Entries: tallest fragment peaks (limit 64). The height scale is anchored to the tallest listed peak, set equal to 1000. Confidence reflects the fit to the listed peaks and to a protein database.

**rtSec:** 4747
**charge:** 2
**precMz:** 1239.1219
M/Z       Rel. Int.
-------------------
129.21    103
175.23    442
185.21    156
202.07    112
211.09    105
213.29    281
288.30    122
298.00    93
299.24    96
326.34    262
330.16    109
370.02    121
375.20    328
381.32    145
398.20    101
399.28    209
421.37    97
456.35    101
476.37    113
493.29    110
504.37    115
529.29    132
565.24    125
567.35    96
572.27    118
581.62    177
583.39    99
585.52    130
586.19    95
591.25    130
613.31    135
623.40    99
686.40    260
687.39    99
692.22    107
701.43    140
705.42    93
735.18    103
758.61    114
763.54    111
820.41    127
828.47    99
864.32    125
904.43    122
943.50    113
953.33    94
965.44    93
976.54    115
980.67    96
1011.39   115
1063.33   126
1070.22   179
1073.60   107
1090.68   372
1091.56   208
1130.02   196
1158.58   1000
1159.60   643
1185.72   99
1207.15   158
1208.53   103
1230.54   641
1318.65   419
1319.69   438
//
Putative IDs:
1. RIETLFTNDLDHGPYISETVR at M+1	0.60
2. RIETLFTN[+0.9840]DLDHGPYISETVR	0.10
3. none of these	0.30
Deamidation and a 13C precursor both add about 1 Da.
Observed mass: 2476.229 Da (M+1 peak)
Fragment ions for the first candidate: 175.23 [y(1)]; 375.20 [y(3)]; 399.28 [b(3)]; 504.37 [y(4)]; 591.25 [y(5)]; 613.31 [b(5)]; 686.40 [y(6)-H2O]; 943.50 [b(16)(2+)]; 1073.60 [b(9)-NH3]; 1090.68 [b(9)]; 1091.56 [b(9)+i]; 1158.58 [y(10)]; 1159.60 [y(10)+i]; 1230.54 [precursor-NH3(2+)]; 1318.65 [b(11)]

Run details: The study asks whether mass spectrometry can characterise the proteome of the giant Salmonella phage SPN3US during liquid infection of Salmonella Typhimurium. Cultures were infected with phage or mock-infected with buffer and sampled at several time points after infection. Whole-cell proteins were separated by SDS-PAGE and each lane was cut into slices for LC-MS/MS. The digesting enzyme was trypsin. Spectrometer: Orbitrap Fusion Lumos. MS2 resolution: low (0.5 m/z tolerance).